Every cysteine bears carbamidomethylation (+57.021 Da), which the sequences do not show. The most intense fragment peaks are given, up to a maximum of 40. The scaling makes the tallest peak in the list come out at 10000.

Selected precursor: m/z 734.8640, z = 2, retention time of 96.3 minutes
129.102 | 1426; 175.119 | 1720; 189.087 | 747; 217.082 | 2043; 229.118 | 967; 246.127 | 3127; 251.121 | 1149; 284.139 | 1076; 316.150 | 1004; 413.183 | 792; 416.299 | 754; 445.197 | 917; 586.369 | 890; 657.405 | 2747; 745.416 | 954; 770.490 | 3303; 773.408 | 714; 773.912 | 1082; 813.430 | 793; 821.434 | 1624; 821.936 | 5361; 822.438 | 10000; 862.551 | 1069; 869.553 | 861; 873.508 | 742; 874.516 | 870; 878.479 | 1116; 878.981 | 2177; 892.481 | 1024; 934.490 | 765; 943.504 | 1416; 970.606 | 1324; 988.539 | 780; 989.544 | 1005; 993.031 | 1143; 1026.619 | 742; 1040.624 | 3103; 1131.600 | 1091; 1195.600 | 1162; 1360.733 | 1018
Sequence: CIGM(ox)VFDQLEIK (0.90)
Modifications: oxidation on M4 | Elemental formula: C64H105N15O20S2 | Calculated monoisotopic mass: 1467.7102 Da | Mass error: +2.2 ppm | Intensity explained: 14% | Cleavages seen: 3 of 11 | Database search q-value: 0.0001 | From protein: Putative cytochrome P450 136 (cyp136, P9WPM7) | Residues: 439-450
Matched peaks: [(129.102, "y1-H2O+"), (246.127, "a2+"), (745.416, "y6+"), (892.481, "y7+"), (1131.600, "y10-CH4SO+"), (1195.600, "y10+")]

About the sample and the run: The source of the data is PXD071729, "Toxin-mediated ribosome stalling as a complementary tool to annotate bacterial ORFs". The sample was obtained from Mycobacterium tuberculosis H37Rv. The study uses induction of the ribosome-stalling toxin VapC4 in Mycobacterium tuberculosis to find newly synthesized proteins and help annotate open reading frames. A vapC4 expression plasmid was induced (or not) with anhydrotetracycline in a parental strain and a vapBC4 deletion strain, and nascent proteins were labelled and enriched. The protein sample was treated with trypsin for digestion. The peptides were measured on Orbitrap Eclipse.